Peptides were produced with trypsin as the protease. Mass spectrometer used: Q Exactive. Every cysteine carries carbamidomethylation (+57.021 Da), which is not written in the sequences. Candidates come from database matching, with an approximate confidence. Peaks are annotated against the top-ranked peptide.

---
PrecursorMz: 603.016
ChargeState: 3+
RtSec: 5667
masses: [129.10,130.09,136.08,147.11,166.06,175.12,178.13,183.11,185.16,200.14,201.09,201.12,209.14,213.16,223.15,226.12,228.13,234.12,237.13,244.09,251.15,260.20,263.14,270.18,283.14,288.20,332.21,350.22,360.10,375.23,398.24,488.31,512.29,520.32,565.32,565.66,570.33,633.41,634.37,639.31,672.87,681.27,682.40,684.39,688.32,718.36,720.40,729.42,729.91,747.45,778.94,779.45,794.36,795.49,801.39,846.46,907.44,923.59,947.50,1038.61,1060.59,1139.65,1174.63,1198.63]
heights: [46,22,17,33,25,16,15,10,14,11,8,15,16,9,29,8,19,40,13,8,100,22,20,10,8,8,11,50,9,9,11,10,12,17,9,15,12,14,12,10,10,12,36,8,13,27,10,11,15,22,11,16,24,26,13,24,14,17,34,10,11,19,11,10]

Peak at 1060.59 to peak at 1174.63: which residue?
The two peaks differ by 114.04; this matches asparagine (N), residue mass 114.04.

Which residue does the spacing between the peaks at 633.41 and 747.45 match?
It works out to 114.04, which fits asparagine (N) (residue mass 114.04).

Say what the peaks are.
y1 +K at 147.11, y2 +L at 260.20, y4 +EV at 488.31, y6 +DD at 718.36, y7 +K at 846.46, y8 +T at 947.50, y9 +I at 1060.59, y10 +N at 1174.63, y12++ +GL at 672.87, y13++ +L at 729.42, y14++ +V at 778.94, y15+++ +H at 565.32, b2 +LH at 251.15, b3 +V at 350.22, b5 +LG at 520.32, b6 +L at 633.41, b7 +N at 747.45, y1-H2O at 129.10, y1-NH3 at 130.09, y13-H2O++ at 720.40, b3-H2O at 332.21, a2 at 223.15, int VL-CO at 185.16, int LN-CO at 200.14, int HV-CO at 209.14, int VL at 213.16, int LN at 228.13, int HV at 237.13, int VLG at 270.18, int DDE at 360.10, int LGLN at 398.24, y15+++ isotope at 565.66, y14++ isotope at 779.45

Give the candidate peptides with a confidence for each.
LHVLGLNITKDDEVLK
Estimated confidence: very high, 99%
Other possibilities: none in contention